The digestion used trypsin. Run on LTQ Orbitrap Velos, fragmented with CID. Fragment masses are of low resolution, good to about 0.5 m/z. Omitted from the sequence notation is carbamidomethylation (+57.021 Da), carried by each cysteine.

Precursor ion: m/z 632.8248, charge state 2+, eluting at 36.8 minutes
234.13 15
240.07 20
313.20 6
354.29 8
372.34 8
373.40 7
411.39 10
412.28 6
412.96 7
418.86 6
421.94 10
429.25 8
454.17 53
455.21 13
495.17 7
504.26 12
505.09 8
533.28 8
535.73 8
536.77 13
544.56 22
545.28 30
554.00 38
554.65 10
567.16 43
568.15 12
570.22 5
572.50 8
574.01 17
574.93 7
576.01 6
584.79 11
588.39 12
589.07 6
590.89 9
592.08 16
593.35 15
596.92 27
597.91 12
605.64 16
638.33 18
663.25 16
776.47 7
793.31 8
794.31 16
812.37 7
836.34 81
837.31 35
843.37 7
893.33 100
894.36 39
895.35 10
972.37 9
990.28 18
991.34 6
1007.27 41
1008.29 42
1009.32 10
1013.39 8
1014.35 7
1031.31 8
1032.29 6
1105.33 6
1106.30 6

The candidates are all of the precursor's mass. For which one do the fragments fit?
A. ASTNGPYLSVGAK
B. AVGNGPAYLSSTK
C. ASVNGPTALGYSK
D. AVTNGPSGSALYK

ASVNGPTALGYSK, listed as C.

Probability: 99%
Explained peaks:
893.33 y9
836.34 y8
454.17 y4
567.16 y5
1007.27 y10
894.36 y9 isotope
554.00 y11++
837.31 y8 isotope
240.07 b3-H2O
638.33 y6
794.31 b9-NH3
234.13 y2
455.21 y4 isotope
568.15 y5 isotope
504.26 y10++
793.31 b9-H2O
1013.39 b11-H2O
372.34 b4
1031.31 b11
429.25 b5
418.86 y8++
1032.29 b11 isotope